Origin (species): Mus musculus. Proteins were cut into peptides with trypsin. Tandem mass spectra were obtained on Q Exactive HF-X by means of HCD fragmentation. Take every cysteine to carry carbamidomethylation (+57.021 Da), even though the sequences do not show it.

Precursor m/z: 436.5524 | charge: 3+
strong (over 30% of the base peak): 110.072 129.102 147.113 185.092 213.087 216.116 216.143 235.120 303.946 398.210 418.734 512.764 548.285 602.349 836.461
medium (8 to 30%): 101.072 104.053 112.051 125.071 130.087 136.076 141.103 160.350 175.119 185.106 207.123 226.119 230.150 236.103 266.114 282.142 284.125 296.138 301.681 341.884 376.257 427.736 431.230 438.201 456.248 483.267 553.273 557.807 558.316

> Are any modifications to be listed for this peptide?
None to report.

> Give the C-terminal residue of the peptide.
Lysine, K.

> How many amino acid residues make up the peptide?
12 residues.

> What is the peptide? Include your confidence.
DPAGMPHPETKK
Certainty: confident, 99%

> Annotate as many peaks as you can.
Imm-M (104.05) | Imm-H (110.07) | y1-H2O (129.10) | y1-NH3 (130.09) | y1 (147.11) | a2 (185.09) | int(PH-CO) (207.12) | b2 (213.09) | int(PAG) (226.12) | int(TK) (230.15) | int(PH) (235.12) | b3-H2O (266.11) | b3 (284.13) | y5^2 (301.68) | y3 (376.26) | y11^3 (398.21) | y7^2 (418.73) | int(PETK) (456.25) | y9^2 (512.76) | y10^2 (548.29) | y5 (602.35) | y7 (836.46)